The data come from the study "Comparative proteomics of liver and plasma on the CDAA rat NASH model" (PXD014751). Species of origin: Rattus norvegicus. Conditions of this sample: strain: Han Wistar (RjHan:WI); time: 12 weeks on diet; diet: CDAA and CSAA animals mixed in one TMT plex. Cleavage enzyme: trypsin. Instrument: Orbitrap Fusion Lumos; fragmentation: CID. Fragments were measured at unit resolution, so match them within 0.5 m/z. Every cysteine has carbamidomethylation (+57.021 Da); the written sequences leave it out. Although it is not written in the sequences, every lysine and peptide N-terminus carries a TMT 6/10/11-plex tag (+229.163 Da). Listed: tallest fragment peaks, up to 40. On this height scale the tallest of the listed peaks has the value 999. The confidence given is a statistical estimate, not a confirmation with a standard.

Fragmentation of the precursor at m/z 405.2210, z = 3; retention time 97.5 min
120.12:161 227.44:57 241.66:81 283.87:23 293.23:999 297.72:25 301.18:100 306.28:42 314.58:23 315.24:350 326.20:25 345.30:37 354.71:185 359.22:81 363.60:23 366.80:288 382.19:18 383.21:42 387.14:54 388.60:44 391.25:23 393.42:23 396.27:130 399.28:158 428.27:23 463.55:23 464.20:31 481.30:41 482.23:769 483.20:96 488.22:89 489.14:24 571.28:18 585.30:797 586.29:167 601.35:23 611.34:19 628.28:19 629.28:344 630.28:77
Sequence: N(deam)HFPEALR 99%
PTMs: deamidation on N1 | Molecular formula: C52[13C]4H85N14[15N]O15 | Precursor mass error: -3.5 ppm | Measured neutral mass: 1212.641 Da | Residues whose order the peaks leave open: A6-R8
Annotated peaks:
120.12 161 imm(F)
227.44 57 ?
241.66 81 b(2)++
283.87 23 ?
293.23 999 y(5)++
297.72 25 ?
301.18 100 ?
306.28 42 ?
314.58 23 ?
315.24 350 b(3)++
326.20 25 ?
345.30 37 b(1)
354.71 185 b(4)-H2O++
359.22 81 y(3)
363.60 23 b(4)++
366.80 288 y(6)++
382.19 18 ?
383.21 42 ?
387.14 54 ?
388.60 44 ?
391.25 23 ?
393.42 23 ?
396.27 130 ?
399.28 158 prec-H2O+++
428.27 23 b(5)++
463.55 23 ?
464.20 31 ?
481.30 41 ?
482.23 769 b(2)
483.20 96 b(2) M+1
488.22 89 y(4)
489.14 24 y(4) M+1
571.28 18 ?
585.30 797 y(5)
586.29 167 y(5) M+1
601.35 23 a(3)
611.34 19 ?
628.28 19 ?
629.28 344 b(3)
630.28 77 b(3) M+1